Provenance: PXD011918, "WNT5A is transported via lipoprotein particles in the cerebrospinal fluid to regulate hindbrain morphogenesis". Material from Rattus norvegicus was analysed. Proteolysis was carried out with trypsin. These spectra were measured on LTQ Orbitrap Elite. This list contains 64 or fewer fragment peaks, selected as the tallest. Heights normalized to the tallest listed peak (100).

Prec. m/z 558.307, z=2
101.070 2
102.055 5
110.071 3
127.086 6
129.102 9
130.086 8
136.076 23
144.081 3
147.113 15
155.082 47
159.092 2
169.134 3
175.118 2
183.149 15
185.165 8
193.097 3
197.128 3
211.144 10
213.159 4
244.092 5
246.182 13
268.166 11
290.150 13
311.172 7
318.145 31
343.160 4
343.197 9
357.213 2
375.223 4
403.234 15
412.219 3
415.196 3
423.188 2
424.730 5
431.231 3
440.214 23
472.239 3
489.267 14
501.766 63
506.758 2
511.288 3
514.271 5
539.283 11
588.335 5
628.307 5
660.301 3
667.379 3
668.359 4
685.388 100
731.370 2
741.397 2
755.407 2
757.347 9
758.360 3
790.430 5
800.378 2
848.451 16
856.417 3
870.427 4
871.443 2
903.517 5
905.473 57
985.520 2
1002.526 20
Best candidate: LPGYPVNEVK - high, 99%
Modifications: none
Formula: C52H82N12O15
Calculated mass: 1114.6023 Da
Bonds covered: 9 of 9
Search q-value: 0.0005
From protein: Progranulin (Grn, P23785)
Position in protein: 271-280
Fragment annotation: y1 147.113 | y2 246.182 | y3 375.223 | y4 489.267 | y5 588.335 | y6 685.388 | y6(2+) 343.197 | y7 848.451 | y7(2+) 424.730 | y8 905.473 | y9 1002.526 | y9(2+) 501.766 | b2 211.144 | b3 268.166 | b4 431.231 | b7 741.397 | b8 870.427 | y1-H2O 129.102 | y1-NH3 130.086 | y3-H2O 357.213 | y4-NH3 472.239 | y6-H2O 667.379 | y6-NH3 668.359 | a2 183.149 | a4 403.234 | internal PG-CO 127.086 | internal PG 155.082 | internal PV-CO 169.134 | internal PV 197.128 | internal NE 244.092 | internal PVN 311.172 | internal PGY 318.145 | internal VNE 343.160 | internal PGYP 415.196 | internal PVNE 440.214 | internal PVNEV 539.283 | internal PGYPVN 628.307 | imm(E) 102.055 | imm(Y) 136.076